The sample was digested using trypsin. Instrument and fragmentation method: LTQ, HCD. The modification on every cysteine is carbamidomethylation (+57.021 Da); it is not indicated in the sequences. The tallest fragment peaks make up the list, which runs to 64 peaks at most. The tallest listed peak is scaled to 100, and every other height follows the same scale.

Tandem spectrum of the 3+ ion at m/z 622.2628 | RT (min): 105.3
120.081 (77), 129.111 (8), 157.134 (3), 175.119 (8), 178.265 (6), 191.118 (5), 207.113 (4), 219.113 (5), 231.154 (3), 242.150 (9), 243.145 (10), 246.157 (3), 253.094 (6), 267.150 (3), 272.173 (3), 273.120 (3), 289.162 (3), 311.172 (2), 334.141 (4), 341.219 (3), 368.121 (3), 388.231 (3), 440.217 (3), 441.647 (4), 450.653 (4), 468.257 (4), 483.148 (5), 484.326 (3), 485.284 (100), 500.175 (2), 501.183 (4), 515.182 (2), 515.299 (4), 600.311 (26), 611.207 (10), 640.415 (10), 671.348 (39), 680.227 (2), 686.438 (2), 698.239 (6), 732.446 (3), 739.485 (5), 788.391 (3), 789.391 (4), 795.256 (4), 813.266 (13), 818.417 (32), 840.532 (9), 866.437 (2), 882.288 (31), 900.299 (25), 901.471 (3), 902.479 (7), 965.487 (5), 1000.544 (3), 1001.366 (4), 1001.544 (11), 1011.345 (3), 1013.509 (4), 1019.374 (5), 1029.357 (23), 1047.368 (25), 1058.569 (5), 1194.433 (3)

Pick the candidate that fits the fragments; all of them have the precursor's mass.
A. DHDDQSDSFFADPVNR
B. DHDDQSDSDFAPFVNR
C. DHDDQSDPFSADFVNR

The answer is DHDDQSDSFFADPVNR, option A.

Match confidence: high, 99%
Matched peaks:
| m/z | ion |
|---|---|
| 175.119 | y1 |
| 289.162 | y2 |
| 388.231 | y3 |
| 485.284 | y4 |
| 243.145 | y4²⁺ |
| 600.311 | y5 |
| 671.348 | y6 |
| 818.417 | y7 |
| 965.487 | y8 |
| 253.094 | b2 |
| 368.121 | b3 |
| 483.148 | b4 |
| 611.207 | b5 |
| 698.239 | b6 |
| 813.266 | b7 |
| 900.299 | b8 |
| 450.653 | b8²⁺ |
| 1047.368 | b9 |
| 1194.433 | b10 |
| 468.257 | y4-NH3 |
| 680.227 | b6-H2O |
| 795.256 | b7-H2O |
| 882.288 | b8-H2O |
| 441.647 | b8-H2O²⁺ |
| 1029.357 | b9-H2O |
| 515.182 | b9-H2O²⁺ |
| 1019.374 | a9 |
| 191.118 | internal FA-CO |
| 219.113 | internal FA |
| 311.172 | internal PVN |
| 334.141 | internal FAD |
| 120.081 | immonium F |